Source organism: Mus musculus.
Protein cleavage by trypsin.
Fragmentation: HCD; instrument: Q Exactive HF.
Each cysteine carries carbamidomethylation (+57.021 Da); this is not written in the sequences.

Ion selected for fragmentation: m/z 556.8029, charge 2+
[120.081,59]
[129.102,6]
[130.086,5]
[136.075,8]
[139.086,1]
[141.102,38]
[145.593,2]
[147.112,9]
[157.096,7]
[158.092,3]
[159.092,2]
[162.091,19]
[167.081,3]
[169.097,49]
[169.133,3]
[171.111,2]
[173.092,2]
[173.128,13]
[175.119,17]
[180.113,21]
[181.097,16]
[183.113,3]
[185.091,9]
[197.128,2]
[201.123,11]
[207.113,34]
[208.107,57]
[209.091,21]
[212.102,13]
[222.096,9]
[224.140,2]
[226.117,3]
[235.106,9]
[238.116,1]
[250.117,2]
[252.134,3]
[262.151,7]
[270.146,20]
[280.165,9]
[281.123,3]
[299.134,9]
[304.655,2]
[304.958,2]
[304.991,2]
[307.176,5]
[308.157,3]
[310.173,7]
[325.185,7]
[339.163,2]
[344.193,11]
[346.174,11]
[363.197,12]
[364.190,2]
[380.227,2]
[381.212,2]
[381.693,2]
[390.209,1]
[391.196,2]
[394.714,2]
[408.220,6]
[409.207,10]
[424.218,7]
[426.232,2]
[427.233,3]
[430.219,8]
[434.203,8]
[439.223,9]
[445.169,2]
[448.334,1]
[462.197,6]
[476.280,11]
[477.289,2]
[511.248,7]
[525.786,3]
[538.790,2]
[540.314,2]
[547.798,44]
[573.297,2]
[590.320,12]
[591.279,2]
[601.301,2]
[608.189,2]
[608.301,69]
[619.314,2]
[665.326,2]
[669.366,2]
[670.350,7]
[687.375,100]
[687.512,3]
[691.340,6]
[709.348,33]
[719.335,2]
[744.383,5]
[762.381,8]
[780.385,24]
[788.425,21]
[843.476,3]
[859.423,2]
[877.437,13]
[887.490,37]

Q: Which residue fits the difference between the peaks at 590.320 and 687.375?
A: The distance between the peaks is 97.055, which fits the residue mass of proline (P), 97.053.

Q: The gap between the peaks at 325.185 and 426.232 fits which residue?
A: It works out to 101.047, which fits threonine (T) (residue mass 101.048).

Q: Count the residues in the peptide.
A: The peptide has 10 residues.

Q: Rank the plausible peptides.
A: QPVTPNLTSR (prob. 99%)

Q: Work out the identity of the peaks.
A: {"175.119": "y1", "262.151": "y2", "363.197": "y3", "476.280": "y4", "590.320": "y5", "687.375": "y6", "344.193": "y6^2", "788.425": "y7", "394.714": "y7^2", "887.490": "y8", "226.117": "b2", "325.185": "b3", "426.232": "b4", "158.092": "y1-17", "346.174": "y3-17", "573.297": "y5-17", "669.366": "y6-18", "670.350": "y6-17", "208.107": "b2-18", "209.091": "b2-17", "307.176": "b3-18", "308.157": "b3-17", "408.220": "b4-18", "409.207": "b4-17", "619.314": "b6-18", "547.798": "p-18^2"}
Likely interfering peptide: FSPATPSNYK, charge 2, m/z 556.27; its peaks: y1 147.112, b2 235.106, y2 310.173, y3 424.218, y4 511.248, y5 608.301, y6 709.348, y7 780.385, y8 877.437